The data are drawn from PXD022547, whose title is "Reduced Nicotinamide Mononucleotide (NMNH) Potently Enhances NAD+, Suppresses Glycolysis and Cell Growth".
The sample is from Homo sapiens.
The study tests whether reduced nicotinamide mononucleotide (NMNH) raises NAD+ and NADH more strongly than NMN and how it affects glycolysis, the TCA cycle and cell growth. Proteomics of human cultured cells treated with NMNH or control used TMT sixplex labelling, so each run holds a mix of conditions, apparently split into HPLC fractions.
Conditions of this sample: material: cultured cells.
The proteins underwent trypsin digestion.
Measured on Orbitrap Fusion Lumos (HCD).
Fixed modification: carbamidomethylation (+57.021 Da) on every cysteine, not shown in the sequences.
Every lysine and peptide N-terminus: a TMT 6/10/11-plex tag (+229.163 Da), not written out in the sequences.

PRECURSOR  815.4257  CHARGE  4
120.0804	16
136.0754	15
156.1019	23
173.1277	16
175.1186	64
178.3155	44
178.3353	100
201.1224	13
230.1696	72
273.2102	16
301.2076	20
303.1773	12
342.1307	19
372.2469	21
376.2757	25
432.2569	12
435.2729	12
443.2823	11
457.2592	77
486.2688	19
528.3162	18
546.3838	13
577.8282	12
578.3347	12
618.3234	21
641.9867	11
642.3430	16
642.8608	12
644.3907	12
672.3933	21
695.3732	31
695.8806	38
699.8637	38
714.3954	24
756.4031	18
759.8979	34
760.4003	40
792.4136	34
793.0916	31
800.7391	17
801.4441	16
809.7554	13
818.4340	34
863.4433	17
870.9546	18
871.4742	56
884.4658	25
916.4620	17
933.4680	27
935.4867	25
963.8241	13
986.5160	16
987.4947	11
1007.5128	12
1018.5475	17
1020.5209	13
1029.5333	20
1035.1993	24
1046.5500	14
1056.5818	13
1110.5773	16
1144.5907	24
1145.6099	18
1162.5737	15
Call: AAATQPDAKDTPDEPWAFPAREFLR 90%
Theoretical neutral mass: 3257.6875 Da | Mass error: -4.2 ppm | Cleavages seen: 10 of 24 | Source protein: Staphylococcal nuclease domain-containing protein 1 (SND1, Q7KZF4) | Protein positions: 63-87 | Observed mass: 3257.674 Da | Order not fixed by the main ion series: T4-Q5, P6-D7, A8-D10, T11-D13, P15-E22, F23-L24
Fragment annotation: imm. F 120.0804 | y1 175.1186 | intact tag 230.1696 | a1 273.2102 | b1 301.2076 | int(PDE) 342.1307 | b2 372.2469 | y3 435.2729 | b3 443.2823 | a5 644.3907 | b5 672.3933 | y11 2+ 695.3732 | y11 2+ M+1 695.8806 | b10 2+ 714.3954 | b11-NH3 2+ 756.4031 | y12 2+ 759.8979 | y12 2+ M+1 760.4003 | y18 3+ 792.4136 | b13 2+ 870.9546 | y7-NH3 871.4742 | b7 884.4658 | y15 2+ 916.4620 | b14 2+ 935.4867 | y8-NH3 1018.5475